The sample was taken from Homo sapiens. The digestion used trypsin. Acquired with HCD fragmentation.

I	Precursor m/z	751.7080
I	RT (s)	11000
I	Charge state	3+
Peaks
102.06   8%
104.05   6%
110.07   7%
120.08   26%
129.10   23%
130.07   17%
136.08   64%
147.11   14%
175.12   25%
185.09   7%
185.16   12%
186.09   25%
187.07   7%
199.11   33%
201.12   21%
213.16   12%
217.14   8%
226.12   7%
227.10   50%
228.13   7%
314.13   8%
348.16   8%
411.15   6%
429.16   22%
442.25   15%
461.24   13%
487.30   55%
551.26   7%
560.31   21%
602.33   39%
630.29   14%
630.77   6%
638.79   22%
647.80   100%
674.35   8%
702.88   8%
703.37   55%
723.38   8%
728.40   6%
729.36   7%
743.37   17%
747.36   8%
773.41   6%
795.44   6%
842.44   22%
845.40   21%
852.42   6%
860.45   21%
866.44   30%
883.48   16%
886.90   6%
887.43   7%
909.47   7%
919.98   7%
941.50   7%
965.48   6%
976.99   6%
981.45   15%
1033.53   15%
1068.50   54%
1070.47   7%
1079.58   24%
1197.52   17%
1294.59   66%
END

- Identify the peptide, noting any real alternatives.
  VSVNPSYLVPESDYTN[+0.9840]NVVR, very high

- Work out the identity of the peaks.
  * 102.06 = imm E
* 136.08 = imm Y
* 175.12 = y1
* 185.09 = PS internal
* 185.16 = LV-CO internal
* 199.11 = PE-CO internal
* 213.16 = LV internal
* 227.10 = PE internal
* 314.13 = PES internal
* 348.16 = PSY internal
* 429.16 = PESD internal
* 461.24 = PSYL internal
* 487.30 = y4
* 560.31 = PSYLV internal
* 602.33 = y5
* 638.79 = y11-H2O^2+
* 647.80 = y11^2+
* 703.37 = y6
* 747.36 = b7
* 842.44 = b8-H2O
* 860.45 = b8
* 866.44 = y7
* 941.50 = b9-H2O
* 981.45 = y8
* 1068.50 = y9
* 1294.59 = y11